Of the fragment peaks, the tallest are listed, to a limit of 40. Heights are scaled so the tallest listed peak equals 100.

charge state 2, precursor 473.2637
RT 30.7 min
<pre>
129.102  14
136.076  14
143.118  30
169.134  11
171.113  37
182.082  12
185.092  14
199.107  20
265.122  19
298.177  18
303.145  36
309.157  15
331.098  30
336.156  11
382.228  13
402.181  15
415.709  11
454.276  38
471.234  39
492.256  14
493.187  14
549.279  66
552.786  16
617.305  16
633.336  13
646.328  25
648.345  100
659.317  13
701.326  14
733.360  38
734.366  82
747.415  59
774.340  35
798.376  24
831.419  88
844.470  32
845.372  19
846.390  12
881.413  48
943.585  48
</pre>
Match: TPVVGGPRY
Confidence in the match: very strong, 99%
Elemental formula: C43H68N12O12
Calculated mass: 944.5080 Da
Bond coverage: 6 of 8
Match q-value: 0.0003
From protein: Rhotekin (RTKN, Q9BST9)
Location: 248-256
Protein's organism: Homo sapiens
Ions assigned:
| m/z | ion |
|---|---|
| 136.08 | immonium Y |
| 171.11 | a2 |
| 182.08 | y1 |
| 199.11 | b2 |
| 298.18 | b3 |
| 492.26 | y4 |
| 549.28 | y5 |
| 648.35 | y6 |
| 747.42 | y7 |
| 844.47 | y8 |

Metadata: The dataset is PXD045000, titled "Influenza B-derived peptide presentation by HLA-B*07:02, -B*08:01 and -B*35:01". Material from Homo sapiens was analysed. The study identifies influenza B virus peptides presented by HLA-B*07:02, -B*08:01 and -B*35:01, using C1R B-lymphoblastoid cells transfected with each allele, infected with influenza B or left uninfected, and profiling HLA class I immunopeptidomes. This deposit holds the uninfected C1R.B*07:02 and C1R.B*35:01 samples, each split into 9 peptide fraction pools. Sample details: strain: C1R.B*35:01; material: B-lymphoblastoid cells; genotype: transfected with HLA-B*35:01; treatment: uninfected; extract: HLA class I peptides immunopurified with W6/32 antibody; fraction: pool 1. Peptides analyzed as is, no protease digest. Acquired on Q Exactive.